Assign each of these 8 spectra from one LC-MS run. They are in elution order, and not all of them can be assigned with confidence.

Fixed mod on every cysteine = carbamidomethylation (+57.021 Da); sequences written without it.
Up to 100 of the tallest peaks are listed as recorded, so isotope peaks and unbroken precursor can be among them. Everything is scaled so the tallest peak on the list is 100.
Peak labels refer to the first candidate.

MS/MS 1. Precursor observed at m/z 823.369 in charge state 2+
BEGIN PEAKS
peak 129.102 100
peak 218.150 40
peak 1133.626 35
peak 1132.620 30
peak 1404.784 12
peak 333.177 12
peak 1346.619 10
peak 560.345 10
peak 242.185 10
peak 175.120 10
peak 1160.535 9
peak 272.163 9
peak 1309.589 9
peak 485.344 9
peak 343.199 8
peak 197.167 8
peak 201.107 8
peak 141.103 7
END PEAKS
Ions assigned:
m/z 175.120: y(1)
m/z 1160.535: y(9)
m/z 1346.619: y(11)
m/z 141.103: a(2)
Likeliest peptide: APMGEHDENITFER [weak, 60%]

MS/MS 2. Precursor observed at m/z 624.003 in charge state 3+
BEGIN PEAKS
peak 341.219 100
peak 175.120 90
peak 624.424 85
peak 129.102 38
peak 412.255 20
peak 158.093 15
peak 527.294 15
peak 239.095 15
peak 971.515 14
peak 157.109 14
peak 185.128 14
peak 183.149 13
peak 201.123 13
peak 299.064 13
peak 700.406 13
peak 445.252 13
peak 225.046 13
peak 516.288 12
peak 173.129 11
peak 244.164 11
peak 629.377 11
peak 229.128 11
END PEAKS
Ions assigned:
m/z 175.120: y(1)
m/z 445.252: y(4)
m/z 516.288: y(5)
m/z 629.377: y(6)
m/z 700.406: y(7)
m/z 971.515: y(10)
m/z 527.294: b(5)
m/z 157.109: y(1)-H2O
m/z 158.093: y(1)-NH3
m/z 229.128: y(2)-NH3
m/z 185.128: int(LA)
Likeliest peptide: RLAADRSEAAEALAQAAR [strong, 90%]
Modifications: none
Chemical formula: C76H132N28O27
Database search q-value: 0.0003

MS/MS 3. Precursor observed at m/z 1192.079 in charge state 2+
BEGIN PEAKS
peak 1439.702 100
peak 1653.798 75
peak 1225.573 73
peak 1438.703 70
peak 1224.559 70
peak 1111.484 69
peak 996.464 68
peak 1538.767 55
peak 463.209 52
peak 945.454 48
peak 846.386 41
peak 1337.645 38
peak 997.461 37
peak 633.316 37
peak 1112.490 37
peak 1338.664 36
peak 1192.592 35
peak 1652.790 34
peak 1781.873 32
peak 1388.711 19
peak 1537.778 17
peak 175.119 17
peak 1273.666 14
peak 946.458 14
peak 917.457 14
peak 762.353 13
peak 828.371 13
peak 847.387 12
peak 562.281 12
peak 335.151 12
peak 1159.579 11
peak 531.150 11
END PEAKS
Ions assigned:
m/z 175.119: y(1)
m/z 335.151: y(2)
m/z 463.209: y(4)
m/z 562.281: y(5)
m/z 633.316: y(6)
m/z 762.353: y(7)
m/z 996.464: y(9)
m/z 1111.484: y(10)
m/z 1224.559: y(11)
m/z 1337.645: y(12)
m/z 1438.703: y(13)
m/z 1537.778: y(14)
m/z 1652.790: y(15)
m/z 846.386: b(8)
m/z 945.454: b(9)
m/z 1159.579: b(11)
m/z 828.371: b(8)-H2O
m/z 917.457: a(9)
m/z 847.387: b(8) M+1
m/z 946.458: b(9) M+1
m/z 997.461: y(9) M+1
m/z 1112.490: y(10) M+1
m/z 1439.702: y(13) M+1
Likeliest peptide: LSDGTEKDVTIIDSFEAVGACR [very strong, 99%]
Modifications: only the fixed ones
Chemical formula: C100H163N27O38S
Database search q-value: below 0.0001

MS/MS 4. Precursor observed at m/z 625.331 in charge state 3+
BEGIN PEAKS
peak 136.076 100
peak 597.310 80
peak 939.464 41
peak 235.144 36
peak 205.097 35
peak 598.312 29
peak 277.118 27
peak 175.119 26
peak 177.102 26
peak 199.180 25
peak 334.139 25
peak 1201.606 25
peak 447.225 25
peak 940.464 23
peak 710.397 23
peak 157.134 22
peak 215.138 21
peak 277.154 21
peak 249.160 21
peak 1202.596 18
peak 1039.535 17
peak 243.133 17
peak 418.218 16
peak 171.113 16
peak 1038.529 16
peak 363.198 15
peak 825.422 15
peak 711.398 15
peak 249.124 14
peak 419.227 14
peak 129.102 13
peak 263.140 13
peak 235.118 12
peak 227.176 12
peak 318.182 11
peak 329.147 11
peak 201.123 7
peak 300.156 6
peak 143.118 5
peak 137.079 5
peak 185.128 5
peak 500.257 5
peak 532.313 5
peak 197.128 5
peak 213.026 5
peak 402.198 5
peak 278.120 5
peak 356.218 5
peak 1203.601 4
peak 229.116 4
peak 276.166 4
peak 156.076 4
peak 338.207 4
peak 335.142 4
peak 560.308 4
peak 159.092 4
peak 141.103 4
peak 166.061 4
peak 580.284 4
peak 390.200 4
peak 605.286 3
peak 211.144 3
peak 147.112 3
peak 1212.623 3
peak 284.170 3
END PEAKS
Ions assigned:
m/z 175.119: y(1)
m/z 276.166: y(2)
m/z 363.198: y(3)
m/z 500.257: y(4)
m/z 597.310: y(5)
m/z 710.397: y(6)
m/z 825.422: y(7)
m/z 939.464: y(8)
m/z 1038.529: y(9)
m/z 1201.606: y(10)
m/z 171.113: b(2)
m/z 318.182: b(3)
m/z 447.225: b(4)
m/z 560.308: b(5)
m/z 580.284: y(5)-NH3
m/z 143.118: a(2)
m/z 419.227: a(4)
m/z 532.313: a(5)
m/z 177.102: int(GF-CO)
m/z 199.180: int(LI-CO)
m/z 201.123: int(DL-CO)
m/z 205.097: int(GF)
m/z 211.144: int(LP)
m/z 215.138: int(EL-CO)
m/z 227.176: int(LI)
m/z 229.116: int(DL)
m/z 235.118: int(PH)
m/z 235.144: int(YV-CO)
m/z 243.133: int(EL)
m/z 249.124: int(FE-CO)
m/z 249.160: int(IY-CO)
m/z 263.140: int(YV)
m/z 277.118: int(FE)
m/z 277.154: int(IY)
m/z 329.147: int(VND)
m/z 334.139: int(GFE)
m/z 338.207: int(ELI-H2O)
m/z 356.218: int(ELI)
m/z 390.200: int(FEL)
m/z 136.076: immonium Y
m/z 137.079: immonium Y M+1
m/z 278.120: int(FE) M+1
m/z 335.142: int(GFE) M+1
m/z 598.312: y(5) M+1
m/z 711.398: y(6) M+1
m/z 940.464: y(8) M+1
m/z 1039.535: y(9) M+1
Likeliest peptide: LGFELIYVNDLPHSTR [very strong, 99%]
Modifications: none
Chemical formula: C86H132N22O25
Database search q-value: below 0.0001

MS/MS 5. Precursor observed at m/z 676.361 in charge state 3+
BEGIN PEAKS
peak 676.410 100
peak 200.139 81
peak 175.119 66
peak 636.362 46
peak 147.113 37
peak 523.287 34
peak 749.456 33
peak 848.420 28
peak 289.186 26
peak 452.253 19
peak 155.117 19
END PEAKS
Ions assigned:
m/z 147.113: y(1)
m/z 289.186: y(3)
m/z 452.253: y(4)
m/z 523.287: y(5)
m/z 636.362: y(6)
m/z 749.456: y(7)
m/z 200.139: b(2)
m/z 848.420: b(8)
Likeliest peptide: KALDSEGFTDTLLLAYAAK [strong, 90%]
Modifications: none
Chemical formula: C92H147N21O30
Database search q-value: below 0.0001

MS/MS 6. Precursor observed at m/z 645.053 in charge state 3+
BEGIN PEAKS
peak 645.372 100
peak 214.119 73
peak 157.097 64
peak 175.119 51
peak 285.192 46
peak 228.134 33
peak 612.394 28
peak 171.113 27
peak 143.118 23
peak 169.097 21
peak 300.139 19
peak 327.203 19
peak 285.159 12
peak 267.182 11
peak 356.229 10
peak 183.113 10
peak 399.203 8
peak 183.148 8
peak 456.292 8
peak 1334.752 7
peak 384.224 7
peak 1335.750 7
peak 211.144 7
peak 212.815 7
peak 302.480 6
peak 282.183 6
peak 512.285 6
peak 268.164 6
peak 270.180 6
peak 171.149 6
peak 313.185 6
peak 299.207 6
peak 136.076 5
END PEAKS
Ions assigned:
m/z 175.119: y(1)
m/z 456.292: y(4)
m/z 612.394: y(5)
m/z 157.097: b(2)
m/z 214.119: b(3)
m/z 313.185: b(4)
m/z 384.224: b(5)
m/z 1334.752: y(12)-NH3
m/z 285.192: a(4)
m/z 356.229: a(5)
m/z 143.118: int(VA-CO)
m/z 169.097: int(PA)
m/z 171.113: int(VA)
m/z 228.134: int(GVA)
m/z 268.164: int(VPA)
m/z 270.180: int(VAV)
m/z 282.183: int(PAL)
m/z 300.139: int(PAM)
m/z 327.203: int(VGVA)
m/z 399.203: int(VPAM)
m/z 1335.750: y(12)-NH3 M+1
Likeliest peptide: GVGVAVVPAMVLLDRPALR [strong, 90%]
Modifications: none
Chemical formula: C87H153N25O22S
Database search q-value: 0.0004

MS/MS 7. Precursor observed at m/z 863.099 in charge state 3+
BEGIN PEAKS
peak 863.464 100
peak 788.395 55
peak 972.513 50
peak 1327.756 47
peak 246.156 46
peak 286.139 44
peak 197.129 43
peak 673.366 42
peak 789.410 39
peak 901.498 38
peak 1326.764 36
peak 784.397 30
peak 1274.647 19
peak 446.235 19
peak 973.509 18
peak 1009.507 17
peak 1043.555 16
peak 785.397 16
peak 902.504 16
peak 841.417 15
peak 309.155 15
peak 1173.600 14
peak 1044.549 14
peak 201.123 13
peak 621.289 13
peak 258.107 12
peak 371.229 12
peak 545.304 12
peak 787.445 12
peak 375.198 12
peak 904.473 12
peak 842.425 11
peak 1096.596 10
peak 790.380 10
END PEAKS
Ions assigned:
m/z 246.156: y(2)
m/z 375.198: y(3)
m/z 446.235: y(4)
m/z 545.304: y(5)
m/z 673.366: y(6)
m/z 788.395: y(7)
m/z 972.513: y(9)
m/z 1043.555: y(10)
m/z 784.397: b(6)
m/z 841.417: b(7)
m/z 1009.507: b(9)
m/z 785.397: b(6) M+1
m/z 842.425: b(7) M+1
m/z 973.509: y(9) M+1
Likeliest peptide: RTYSYLGPAGTFTEAALDQVAEAR [strong, 90%]
Modifications: none
Chemical formula: C114H175N31O38
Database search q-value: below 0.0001

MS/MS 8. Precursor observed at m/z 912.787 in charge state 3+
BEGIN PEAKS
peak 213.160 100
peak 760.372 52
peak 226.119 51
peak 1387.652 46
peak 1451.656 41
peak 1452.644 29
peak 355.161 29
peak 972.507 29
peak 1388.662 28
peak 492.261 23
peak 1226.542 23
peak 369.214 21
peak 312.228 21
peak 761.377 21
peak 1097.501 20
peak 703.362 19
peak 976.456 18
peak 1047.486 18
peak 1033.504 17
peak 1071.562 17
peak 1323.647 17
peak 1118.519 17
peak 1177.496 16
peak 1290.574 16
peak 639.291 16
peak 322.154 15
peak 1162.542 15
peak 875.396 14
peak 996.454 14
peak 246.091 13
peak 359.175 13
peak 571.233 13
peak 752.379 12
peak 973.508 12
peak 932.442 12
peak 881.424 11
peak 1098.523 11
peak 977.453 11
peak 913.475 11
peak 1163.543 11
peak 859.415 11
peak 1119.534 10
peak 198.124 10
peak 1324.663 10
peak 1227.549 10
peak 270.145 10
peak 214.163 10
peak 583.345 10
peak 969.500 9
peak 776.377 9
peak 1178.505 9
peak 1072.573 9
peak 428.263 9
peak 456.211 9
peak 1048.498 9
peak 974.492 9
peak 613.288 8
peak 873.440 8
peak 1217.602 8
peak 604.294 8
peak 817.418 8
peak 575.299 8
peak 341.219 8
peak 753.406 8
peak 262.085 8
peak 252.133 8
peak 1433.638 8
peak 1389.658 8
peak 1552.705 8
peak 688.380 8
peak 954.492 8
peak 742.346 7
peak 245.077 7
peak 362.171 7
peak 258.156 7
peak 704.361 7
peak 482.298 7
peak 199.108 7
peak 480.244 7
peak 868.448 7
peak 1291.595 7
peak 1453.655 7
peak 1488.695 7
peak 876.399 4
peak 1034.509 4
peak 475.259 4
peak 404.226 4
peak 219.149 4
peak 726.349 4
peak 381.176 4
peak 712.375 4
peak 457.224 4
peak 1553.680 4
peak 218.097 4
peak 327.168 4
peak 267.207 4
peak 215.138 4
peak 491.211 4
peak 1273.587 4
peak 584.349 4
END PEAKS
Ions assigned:
m/z 322.154: y(2)
m/z 492.261: y(4)
m/z 639.291: y(5)
m/z 752.379: y(6)
m/z 881.424: y(7)
m/z 996.454: y(8)
m/z 1097.501: y(9)
m/z 1226.542: y(10)
m/z 1451.656: y(12)
m/z 1552.705: y(13)
m/z 213.160: b(2)
m/z 312.228: b(3)
m/z 703.362: b(6)
m/z 972.507: b(9)
m/z 1071.562: b(10)
m/z 258.156: y(2)-CH4SO
m/z 428.263: y(4)-CH4SO
m/z 575.299: y(5)-CH4SO
m/z 688.380: y(6)-CH4SO
m/z 1033.504: y(9)-CH4SO
m/z 1162.542: y(10)-CH4SO
m/z 1387.652: y(12)-CH4SO
m/z 1433.638: y(12)-H2O
m/z 1488.695: y(13)-CH4SO
m/z 954.492: b(9)-H2O
m/z 252.133: int(PTA-H2O)
m/z 270.145: int(PTA)
m/z 327.168: int(TPQ)
m/z 355.161: int(PQE)
m/z 362.171: int(VFD)
m/z 369.214: int(PTAV)
m/z 456.211: int(TPQE)
m/z 482.298: int(PTAVL)
m/z 491.211: int(VFDE)
m/z 571.233: int(PQETD)
m/z 583.345: int(PTAVLT)
m/z 214.163: b(2) M+1
m/z 584.349: int(PTAVLT) M+1
m/z 704.361: b(6) M+1
m/z 973.508: b(9) M+1
m/z 1034.509: y(9)-CH4SO M+1
m/z 1072.573: b(10) M+1
m/z 1163.543: y(10)-CH4SO M+1
m/z 1227.549: y(10) M+1
m/z 1388.662: y(12)-CH4SO M+1
m/z 1389.658: y(12)-CH4SO M+2
Likeliest peptide: VLVFDEPTAVLTPQETDELM[+15.9949]GIM[+15.9949]R [very strong, 99%]
Modifications: oxidation on M20 and oxidation on M23
Chemical formula: C119H194N28O41S2
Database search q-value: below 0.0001
Likely interfering peptide: NMITGAAQM[+15.9949]DGAILVVAATDGPM[+15.9949]AQTR, 3+, precursor 912.45. Ions: b(2) 246.091, b(3) 359.175, y(3) 404.226, y(4) 475.259, y(7) 776.377, b(12) 1177.496, b(13) 1290.574

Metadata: The sample comes from Microbacterium sp. Conditions of this sample: strain: HG3. Proteins were subjected to digestion with trypsin. Tandem mass spectra were obtained on Q Exactive HF.